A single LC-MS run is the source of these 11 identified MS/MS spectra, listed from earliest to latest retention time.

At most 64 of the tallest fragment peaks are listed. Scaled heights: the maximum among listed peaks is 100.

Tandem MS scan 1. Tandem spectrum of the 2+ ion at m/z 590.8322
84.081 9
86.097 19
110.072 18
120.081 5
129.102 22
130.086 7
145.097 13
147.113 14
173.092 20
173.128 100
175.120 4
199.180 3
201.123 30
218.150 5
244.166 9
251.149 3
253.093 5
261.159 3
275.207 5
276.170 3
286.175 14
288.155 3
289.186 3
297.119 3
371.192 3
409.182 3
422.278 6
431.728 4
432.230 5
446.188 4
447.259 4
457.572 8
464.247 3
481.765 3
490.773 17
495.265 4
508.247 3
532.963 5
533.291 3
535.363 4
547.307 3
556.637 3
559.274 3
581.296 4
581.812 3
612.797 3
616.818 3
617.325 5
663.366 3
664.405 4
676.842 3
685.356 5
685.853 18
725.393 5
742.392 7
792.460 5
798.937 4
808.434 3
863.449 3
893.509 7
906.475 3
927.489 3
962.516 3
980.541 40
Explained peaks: 147.113 y1 +K | 275.207 y2 +K | 422.278 y3 +F | 535.363 y4 +I | 664.405 y5 +E | 792.460 y6 +Q | 893.509 y7 +T | 447.259 y7++ | 980.541 y8 +S | 490.773 y8++ | 201.123 b2 +SI | 288.155 b3 +S | 129.102 y1-H2O | 130.086 y1-NH3 | 481.765 y8-H2O++ | 371.192 b4-H2O | 173.128 a2 | 261.159 internal IF | 276.170 internal FK | 446.188 internal STQE | 84.081 imm(K-NH3) | 86.097 imm(L/I) | 120.081 imm(F)
Peptide matches: {"SISTQEIFKK": "high"}

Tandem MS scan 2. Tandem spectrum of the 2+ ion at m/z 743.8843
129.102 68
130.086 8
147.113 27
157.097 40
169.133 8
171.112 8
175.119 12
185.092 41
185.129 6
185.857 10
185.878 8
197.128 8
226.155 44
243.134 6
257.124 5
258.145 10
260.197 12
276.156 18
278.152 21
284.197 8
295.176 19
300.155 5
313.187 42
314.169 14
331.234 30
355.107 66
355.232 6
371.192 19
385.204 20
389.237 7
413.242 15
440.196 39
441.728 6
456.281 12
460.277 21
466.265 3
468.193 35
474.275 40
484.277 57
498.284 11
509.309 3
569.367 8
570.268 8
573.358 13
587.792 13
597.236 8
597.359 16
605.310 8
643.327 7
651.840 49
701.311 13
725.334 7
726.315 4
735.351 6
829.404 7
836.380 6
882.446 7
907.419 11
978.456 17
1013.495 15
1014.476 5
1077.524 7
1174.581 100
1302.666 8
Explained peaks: 147.113 y1 +K | 278.152 y2 +M | 474.275 y4 +PV | 605.310 y5 +M | 836.380 y7 +C[Carbamidomethyl]A | 907.419 y8 +A | 978.456 y9 +A | 1077.524 y10 +V | 1174.581 y11 +P | 587.792 y11++ | 1302.666 y12 +K | 651.840 y12++ | 185.092 b2 +SP | 313.187 b3 +K | 509.309 b5 +PV | 882.446 b9 | 441.728 b9++ | 1013.495 b10 +M | 129.102 y1-H2O | 130.086 y1-NH3 | 643.327 y12-NH3++ | 295.176 b3-H2O | 157.097 a2 | 169.133 internal PV-CO | 171.112 internal VA | 197.128 internal PV | 226.155 internal PK | 570.268 internal PVAAC[Carbamidomethyl]A
Peptide matches: {"SPKPVAAC[Carbamidomethyl]AMPVMK": "high"}

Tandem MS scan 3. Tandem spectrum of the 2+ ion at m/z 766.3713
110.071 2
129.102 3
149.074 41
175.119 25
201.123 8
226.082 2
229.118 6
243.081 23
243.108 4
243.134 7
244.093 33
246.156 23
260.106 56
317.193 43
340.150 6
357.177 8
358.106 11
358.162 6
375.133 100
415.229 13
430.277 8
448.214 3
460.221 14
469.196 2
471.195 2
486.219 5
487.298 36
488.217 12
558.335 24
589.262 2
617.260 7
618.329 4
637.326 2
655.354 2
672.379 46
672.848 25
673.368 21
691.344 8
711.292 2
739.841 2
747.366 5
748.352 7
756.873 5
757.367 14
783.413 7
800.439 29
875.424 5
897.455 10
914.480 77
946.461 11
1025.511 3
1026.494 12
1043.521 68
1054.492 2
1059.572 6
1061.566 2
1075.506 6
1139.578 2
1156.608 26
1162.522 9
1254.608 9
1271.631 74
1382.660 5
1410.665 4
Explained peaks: 175.119 y1 +R | 246.156 y2 +A | 317.193 y3 +A | 430.277 y4 +L | 487.298 y5 +G | 558.335 y6 +A | 672.379 y7 +N | 800.439 y8 +Q | 914.480 y9 +N | 1043.521 y10 +E | 1156.608 y11 +L | 1271.631 y12 +D | 260.106 b2 +MQ | 375.133 b3 +D | 488.217 b4 +L | 617.260 b5 +E | 655.354 y7-NH3 | 783.413 y8-NH3 | 897.455 y9-NH3 | 1025.511 y10-H2O | 1026.494 y10-NH3 | 1139.578 y11-NH3 | 1254.608 y12-NH3 | 1382.660 y13-NH3 | 691.344 y13-H2O++ | 243.081 b2-NH3 | 358.106 b3-NH3 | 471.195 b4-NH3 | 460.221 a4 | 589.262 a5 | 201.123 internal DL-CO | 229.118 internal DL | 243.108 internal NQ | 243.134 internal LE | 244.093 internal QD | 340.150 internal DLE-H2O | 357.177 internal QDL | 358.162 internal DLE | 486.219 internal QDLE
Peptide matches: {"MQDLENQNAGLAAR with an M+1 precursor": "fairly high"}

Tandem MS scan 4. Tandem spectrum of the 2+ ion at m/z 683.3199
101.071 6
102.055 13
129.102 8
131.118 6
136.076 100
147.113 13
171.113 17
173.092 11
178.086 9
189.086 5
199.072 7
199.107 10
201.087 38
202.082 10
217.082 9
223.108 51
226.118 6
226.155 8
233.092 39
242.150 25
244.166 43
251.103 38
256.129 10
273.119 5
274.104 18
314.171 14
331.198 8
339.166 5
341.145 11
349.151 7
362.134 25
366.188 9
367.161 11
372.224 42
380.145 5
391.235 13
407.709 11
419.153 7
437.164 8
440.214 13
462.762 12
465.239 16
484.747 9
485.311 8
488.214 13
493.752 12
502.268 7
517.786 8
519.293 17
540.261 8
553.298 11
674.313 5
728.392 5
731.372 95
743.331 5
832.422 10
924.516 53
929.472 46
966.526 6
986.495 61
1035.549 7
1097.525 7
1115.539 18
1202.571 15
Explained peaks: 147.113 y1 +K | 244.166 y2 +P | 391.235 y3 +F | 519.293 y4 +Q | 731.372 y6 +PD | 366.188 y6++ | 832.422 y7 +T | 929.472 y8 +P | 465.239 y8++ | 986.495 y9 +G | 493.752 y9++ | 1115.539 y10 +E | 1202.571 y11 +S | 251.103 b2 +YS | 380.145 b3 +E | 437.164 b4 +G | 129.102 y1-H2O | 226.155 y2-H2O | 502.268 y4-NH3 | 407.709 y7-H2O++ | 484.747 y9-H2O++ | 1097.525 y10-H2O | 233.092 b2-H2O | 362.134 b3-H2O | 419.153 b4-H2O | 223.108 a2 | 674.313 p-H2O++ | 171.113 internal PT-CO | 189.086 internal SE-CO | 199.072 internal SE-H2O | 199.107 internal PT | 217.082 internal SE | 256.129 internal GPT | 274.104 internal SEG | 341.145 internal PDQ | 488.214 internal PDQF | 101.071 imm(Q) | 102.055 imm(E) | 136.076 imm(Y)
Peptide matches: {"YSEGPTPDQFPK": "high"}
Another precursor seems to contribute: AEIQPVQDIPQK [z=2] - 201.087 b2 | 314.171 b3 | 372.224 y3 | 485.311 y4 | 728.392 y6 | 924.516 y8

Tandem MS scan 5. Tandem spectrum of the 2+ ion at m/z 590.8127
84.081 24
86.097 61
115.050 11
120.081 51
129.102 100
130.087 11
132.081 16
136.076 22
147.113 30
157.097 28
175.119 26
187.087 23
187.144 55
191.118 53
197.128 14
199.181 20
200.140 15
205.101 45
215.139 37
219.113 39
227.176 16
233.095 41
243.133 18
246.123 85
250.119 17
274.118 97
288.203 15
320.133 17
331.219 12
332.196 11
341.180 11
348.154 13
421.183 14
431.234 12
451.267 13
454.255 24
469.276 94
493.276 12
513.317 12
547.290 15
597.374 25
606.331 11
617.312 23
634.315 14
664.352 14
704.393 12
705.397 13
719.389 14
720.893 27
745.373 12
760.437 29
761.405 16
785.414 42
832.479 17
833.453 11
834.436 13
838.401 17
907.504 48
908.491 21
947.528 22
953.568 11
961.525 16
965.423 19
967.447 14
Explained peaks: 147.113 y1 +K | 469.276 y5 | 597.374 y6 +K | 760.437 y7 +Y | 907.504 y8 +F | 454.255 y8++ | 547.290 y9++ +W | 274.118 b2 +SW | 421.183 b3 +F | 129.102 y1-H2O | 130.087 y1-NH3 | 200.140 y2-H2O | 246.123 a2 | 84.081 imm(K-NH3) | 120.081 imm(F) | 136.076 imm(Y)
Peptide matches: {"SWFYKPPGAK": "high"}

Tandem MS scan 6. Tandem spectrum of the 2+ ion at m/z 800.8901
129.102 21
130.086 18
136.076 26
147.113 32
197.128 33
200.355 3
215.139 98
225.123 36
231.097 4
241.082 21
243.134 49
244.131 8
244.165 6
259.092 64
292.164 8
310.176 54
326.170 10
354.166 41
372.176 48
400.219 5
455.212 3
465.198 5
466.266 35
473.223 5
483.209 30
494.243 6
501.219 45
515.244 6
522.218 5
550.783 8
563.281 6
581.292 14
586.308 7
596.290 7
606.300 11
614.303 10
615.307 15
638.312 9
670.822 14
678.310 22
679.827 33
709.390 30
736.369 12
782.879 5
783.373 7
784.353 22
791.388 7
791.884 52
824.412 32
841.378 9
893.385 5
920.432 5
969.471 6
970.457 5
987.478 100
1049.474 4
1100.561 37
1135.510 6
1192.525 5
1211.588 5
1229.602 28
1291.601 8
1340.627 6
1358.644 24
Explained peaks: 147.113 y1 +K | 310.176 y2 +Y | 466.266 y4 +GV | 581.292 y5 +D | 709.390 y6 +K | 824.412 y7 +D | 987.478 y8 +Y | 494.243 y8++ | 1100.561 y9 +I | 550.783 y9++ | 1229.602 y10 +E | 615.307 y10++ | 1358.644 y11 +E | 679.827 y11++ | 736.369 y12++ +L | 243.134 b2 +EL | 372.176 b3 +E | 501.219 b4 +E | 614.303 b5 +I | 1135.510 b9 | 1192.525 b10 +G | 1291.601 b11 +V | 129.102 y1-H2O | 130.086 y1-NH3 | 292.164 y2-H2O | 563.281 y5-H2O | 969.471 y8-H2O | 970.457 y8-NH3 | 1211.588 y10-H2O | 606.300 y10-H2O++ | 1340.627 y11-H2O | 670.822 y11-H2O++ | 225.123 b2-H2O | 354.166 b3-H2O | 483.209 b4-H2O | 596.290 b5-H2O | 215.139 a2 | 473.223 a4 | 586.308 a5 | 791.884 p-H2O++ | 231.097 internal EE-CO | 241.082 internal EE-H2O | 244.131 internal DK | 259.092 internal EE | 400.219 internal KDGV | 522.218 internal YDKD | 136.076 imm(Y)
Peptide matches: {"ELEEIYDKDGVYK": "high"}

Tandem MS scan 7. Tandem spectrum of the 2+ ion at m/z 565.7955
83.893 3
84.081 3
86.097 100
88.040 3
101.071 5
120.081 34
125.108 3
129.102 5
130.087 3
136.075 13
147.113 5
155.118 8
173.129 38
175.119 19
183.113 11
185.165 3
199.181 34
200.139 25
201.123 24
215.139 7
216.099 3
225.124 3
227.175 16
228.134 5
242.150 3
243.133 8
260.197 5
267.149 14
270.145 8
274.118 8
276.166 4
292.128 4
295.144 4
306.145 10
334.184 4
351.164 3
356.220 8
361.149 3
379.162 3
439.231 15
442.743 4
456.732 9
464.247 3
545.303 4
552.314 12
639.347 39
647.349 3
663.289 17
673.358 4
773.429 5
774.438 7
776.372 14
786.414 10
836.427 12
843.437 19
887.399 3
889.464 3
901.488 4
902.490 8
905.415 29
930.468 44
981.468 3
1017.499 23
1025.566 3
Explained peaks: 175.119 y1 +R | 276.166 y2 +T | 439.231 y3 +Y | 552.314 y4 +I | 639.347 y5 +S | 786.414 y6 +F | 843.437 y7 +G | 930.468 y8 +S | 1017.499 y9 +S | 201.123 b2 +LS | 456.732 y8-H2O++ | 183.113 b2-H2O | 270.145 b3-H2O | 173.129 a2 | 274.118 internal SGF-H2O | 292.128 internal SGF | 379.162 internal SSGF | 86.097 imm(L/I) | 120.081 imm(F) | 136.075 imm(Y)
Peptide matches: {"LSSGFSIYTR": "high"}
Another precursor seems to contribute: IIELGNAMDR [z=2] - 227.175 b2 | 356.220 b3 | 663.289 y6 | 776.372 y7 | 905.415 y8

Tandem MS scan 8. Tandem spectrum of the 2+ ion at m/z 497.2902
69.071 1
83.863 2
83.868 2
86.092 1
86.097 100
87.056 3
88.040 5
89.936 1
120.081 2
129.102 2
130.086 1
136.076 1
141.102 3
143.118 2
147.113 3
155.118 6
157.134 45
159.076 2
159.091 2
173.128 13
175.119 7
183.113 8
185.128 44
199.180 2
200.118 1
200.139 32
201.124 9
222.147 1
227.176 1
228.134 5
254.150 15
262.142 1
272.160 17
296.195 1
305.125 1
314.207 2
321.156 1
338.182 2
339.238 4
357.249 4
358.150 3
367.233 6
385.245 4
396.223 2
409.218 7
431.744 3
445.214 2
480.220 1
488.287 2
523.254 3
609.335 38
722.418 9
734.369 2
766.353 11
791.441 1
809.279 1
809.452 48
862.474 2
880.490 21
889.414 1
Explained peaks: 175.119 y1 +R | 338.182 y2 +Y | 409.218 y3 +A | 609.335 y5 +LS | 722.418 y6 +L | 809.452 y7 +S | 880.490 y8 +A | 185.128 b2 +IA | 272.160 b3 +S | 385.245 b4 +L | 321.156 y2-NH3 | 791.441 y7-H2O | 396.223 y7-H2O++ | 862.474 y8-H2O | 431.744 y8-H2O++ | 254.150 b3-H2O | 367.233 b4-H2O | 157.134 a2 | 357.249 a4 | 488.287 p-H2O++ | 159.076 internal AS | 173.128 internal SL-CO | 183.113 internal SL-H2O | 199.180 internal LL-CO | 201.124 internal SL | 227.176 internal LL | 296.195 internal SLL-H2O | 314.207 internal SLL | 86.097 imm(L/I) | 136.076 imm(Y)
Peptide matches: {"IASLLSAYR": "high"}

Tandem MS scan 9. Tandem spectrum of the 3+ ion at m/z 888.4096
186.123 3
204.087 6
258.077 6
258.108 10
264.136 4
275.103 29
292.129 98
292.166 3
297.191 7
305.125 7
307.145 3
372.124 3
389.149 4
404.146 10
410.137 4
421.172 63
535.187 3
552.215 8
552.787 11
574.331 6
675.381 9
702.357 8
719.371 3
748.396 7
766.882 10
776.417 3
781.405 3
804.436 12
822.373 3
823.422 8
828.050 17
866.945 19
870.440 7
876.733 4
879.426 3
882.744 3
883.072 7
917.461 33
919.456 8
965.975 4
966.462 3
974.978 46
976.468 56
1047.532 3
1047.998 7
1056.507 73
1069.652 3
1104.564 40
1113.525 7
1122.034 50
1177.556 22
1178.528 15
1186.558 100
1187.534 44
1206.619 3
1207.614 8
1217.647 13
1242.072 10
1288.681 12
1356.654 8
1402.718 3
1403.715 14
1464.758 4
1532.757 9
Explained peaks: 574.331 y5 | 675.381 y6 +T | 919.456 y8 +DE | 976.468 y9 +G | 1104.564 y10 +K | 552.787 y10++ | 1217.647 y11 +I | 1288.681 y12 +A | 1403.715 y13 +D | 702.357 y13++ | 1532.757 y14 +E | 766.882 y14++ | 823.422 y15++ +L | 866.945 y16++ +S | 917.461 y17++ +T | 974.978 y18++ +D | 1056.507 y19++ +Y | 1122.034 y20++ +M | 1186.558 y21++ +E | 292.129 b2 +YQ | 421.172 b3 +E | 552.215 b4 +M | 965.975 y18-H2O++ | 966.462 y18-NH3++ | 1047.998 y19-NH3++ | 1113.525 y20-NH3++ | 1177.556 y21-H2O++ | 1242.072 y22-NH3++ | 275.103 b2-NH3 | 404.146 b3-NH3 | 535.187 b4-NH3 | 264.136 a2 | 882.744 p-NH3+++ | 186.123 internal KG | 258.108 internal QE | 389.149 internal QEM | 410.137 internal MYD | 883.072 p-NH3+++ 13C
Peptide matches: {"YQEMYDTSLEDAIKGDETGTLQR": "high"}

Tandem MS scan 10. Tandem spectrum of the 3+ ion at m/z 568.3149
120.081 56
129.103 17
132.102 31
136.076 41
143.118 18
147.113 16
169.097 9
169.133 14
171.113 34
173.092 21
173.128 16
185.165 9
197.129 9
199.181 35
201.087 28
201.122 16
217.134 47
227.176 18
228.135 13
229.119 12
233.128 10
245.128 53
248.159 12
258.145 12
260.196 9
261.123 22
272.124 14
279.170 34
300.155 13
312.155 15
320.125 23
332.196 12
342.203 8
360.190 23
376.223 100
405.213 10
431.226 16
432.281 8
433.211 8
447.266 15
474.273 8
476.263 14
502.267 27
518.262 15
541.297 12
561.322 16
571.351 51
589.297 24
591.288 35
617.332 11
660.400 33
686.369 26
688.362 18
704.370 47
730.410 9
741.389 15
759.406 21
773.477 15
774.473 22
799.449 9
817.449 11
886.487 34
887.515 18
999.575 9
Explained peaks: 147.113 y1 +K | 260.196 y2 +L | 571.351 y5 +PDV | 686.369 y6 +D | 799.449 y7 +L | 886.487 y8 +S | 999.575 y9 +L | 201.087 b2 +AE | 272.124 b3 +A | 541.297 b6 +VGL | 704.370 b7 +Y | 817.449 b8 +L | 129.103 y1-H2O | 173.092 a2 | 228.135 internal AVG | 300.155 internal EAV | 312.155 internal PDV | 136.076 imm(Y)
Peptide matches: {"AEAVGLYLSLDPDVLK": "high"}

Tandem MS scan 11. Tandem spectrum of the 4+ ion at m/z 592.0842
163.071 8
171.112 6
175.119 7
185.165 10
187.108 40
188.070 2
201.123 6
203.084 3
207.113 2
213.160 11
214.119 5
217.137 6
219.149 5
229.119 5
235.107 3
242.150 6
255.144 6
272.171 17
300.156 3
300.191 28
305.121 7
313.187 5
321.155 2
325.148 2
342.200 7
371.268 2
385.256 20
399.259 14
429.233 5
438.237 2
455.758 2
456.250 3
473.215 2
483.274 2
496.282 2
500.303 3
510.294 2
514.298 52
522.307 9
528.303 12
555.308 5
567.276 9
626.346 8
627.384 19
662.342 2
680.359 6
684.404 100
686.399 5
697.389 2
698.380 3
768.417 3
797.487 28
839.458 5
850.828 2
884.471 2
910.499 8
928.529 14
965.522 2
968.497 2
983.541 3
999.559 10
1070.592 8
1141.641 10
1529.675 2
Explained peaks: 175.119 y1 +R | 272.171 y2 +P | 385.256 y3 +I | 514.298 y4 +E | 627.384 y5 +I | 684.404 y6 +G | 797.487 y7 +I | 928.529 y8 +M | 999.559 y9 +A | 1141.641 y11 +AA | 187.108 b2 +SV | 300.191 b3 +L | 399.259 b4 +V | 528.303 b5 +E | 884.471 b9 | 983.541 b10 +V | 255.144 y2-NH3 | 496.282 y4-H2O | 455.758 y8-H2O++ | 456.250 y8-NH3++ | 626.346 y12-H2O++ | 510.294 b5-H2O | 965.522 b10-H2O | 371.268 a4 | 171.112 internal IG | 185.165 internal VL-CO | 201.123 internal TV | 203.084 internal AM | 213.160 internal VL | 214.119 internal AAA | 229.119 internal VE | 242.150 internal LQ | 300.156 internal GIE | 313.187 internal LQA | 342.200 internal LVE
Peptide matches: {"SVLVEPGTTVLQAAAMIGIEIPR": "high"}

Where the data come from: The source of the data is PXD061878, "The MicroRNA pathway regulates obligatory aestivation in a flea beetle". Sample organism: Psylliodes chrysocephalus. Experimental condition: material: whole body, adult females (pool of 4). Digest: trypsin. MS2 spectra: HCD, acquired on Q Exactive.